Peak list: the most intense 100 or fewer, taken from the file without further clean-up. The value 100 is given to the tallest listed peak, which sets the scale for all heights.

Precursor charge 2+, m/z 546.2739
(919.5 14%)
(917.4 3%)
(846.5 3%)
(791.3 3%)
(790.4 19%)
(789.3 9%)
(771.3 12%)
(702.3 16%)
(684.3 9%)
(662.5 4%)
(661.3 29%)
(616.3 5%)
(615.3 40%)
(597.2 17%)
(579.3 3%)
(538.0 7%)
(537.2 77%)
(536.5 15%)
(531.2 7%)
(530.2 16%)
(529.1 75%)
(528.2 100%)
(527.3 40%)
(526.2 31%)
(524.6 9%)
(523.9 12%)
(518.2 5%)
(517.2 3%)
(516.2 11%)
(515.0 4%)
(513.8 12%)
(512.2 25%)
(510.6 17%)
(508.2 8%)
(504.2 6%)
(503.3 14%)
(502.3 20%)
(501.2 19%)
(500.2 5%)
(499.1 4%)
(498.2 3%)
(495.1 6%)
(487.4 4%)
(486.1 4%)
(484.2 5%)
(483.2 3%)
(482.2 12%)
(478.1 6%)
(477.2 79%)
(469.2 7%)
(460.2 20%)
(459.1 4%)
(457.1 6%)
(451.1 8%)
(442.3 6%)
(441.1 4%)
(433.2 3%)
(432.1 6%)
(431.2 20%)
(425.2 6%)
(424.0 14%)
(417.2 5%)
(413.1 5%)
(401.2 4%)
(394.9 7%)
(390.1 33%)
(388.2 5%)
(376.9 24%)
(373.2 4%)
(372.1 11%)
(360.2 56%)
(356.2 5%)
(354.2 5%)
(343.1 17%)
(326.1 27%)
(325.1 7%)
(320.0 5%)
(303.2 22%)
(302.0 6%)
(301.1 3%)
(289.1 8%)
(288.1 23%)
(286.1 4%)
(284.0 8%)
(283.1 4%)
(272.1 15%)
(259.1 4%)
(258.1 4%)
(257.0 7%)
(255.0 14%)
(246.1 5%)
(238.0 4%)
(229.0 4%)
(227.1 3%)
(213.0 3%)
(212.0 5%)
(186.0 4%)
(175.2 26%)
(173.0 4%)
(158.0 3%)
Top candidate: ATEELASSGAR (prob. 99%)
Mods: none
Elemental formula: C43H74N14O19
Mass error: +7.1 ppm
Matched intensity: 39%
Bond coverage: 8 of 10
From protein: Plasma-membrane proton-efflux P-type ATPase (BAE27_12255, A0A1E7YKE5)
Organism: Acidithiobacillus caldus
Measured neutral mass: 1090.533 Da
Fragment assignments:
* 175.2 = y1
* 246.1 = y2
* 303.2 = y3
* 390.1 = y4
* 477.2 = y5
* 661.3 = y7
* 790.4 = y8
* 919.5 = y9
* 173.0 = b2
* 302.0 = b3
* 431.2 = b4
* 615.3 = b6
* 702.3 = b7
* 789.3 = b8
* 917.4 = b10
* 286.1 = y3-NH3
* 284.0 = b3-H2O
* 413.1 = b4-H2O
* 526.2 = b5-H2O
* 597.2 = b6-H2O
* 684.3 = b7-H2O
* 771.3 = b8-H2O
* 460.2 = y5-NH3 or y9++
* 537.2 = p-H2O++
* 432.1 = b4 iso1
* 478.1 = y5 iso1
* 616.3 = b6 iso1
* 662.5 = y7 iso1
* 791.3 = y8 iso1

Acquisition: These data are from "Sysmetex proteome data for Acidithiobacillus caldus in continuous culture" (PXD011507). In terms of species, the sample is from Acidithiobacillus caldus. Experimental condition: strain: DSM 8584; genome: GCF_000175575.2; setting: axenic continuous culture, 38 °C; medium: Mackintosh basal salt medium with 5 mM potassium tetrathionate, pH 2.0. The digesting enzyme was trypsin. Fragmentation was carried out by CID, with LTQ Orbitrap Elite as the instrument. Low-resolution MS/MS; allow 0.5 m/z on fragment masses.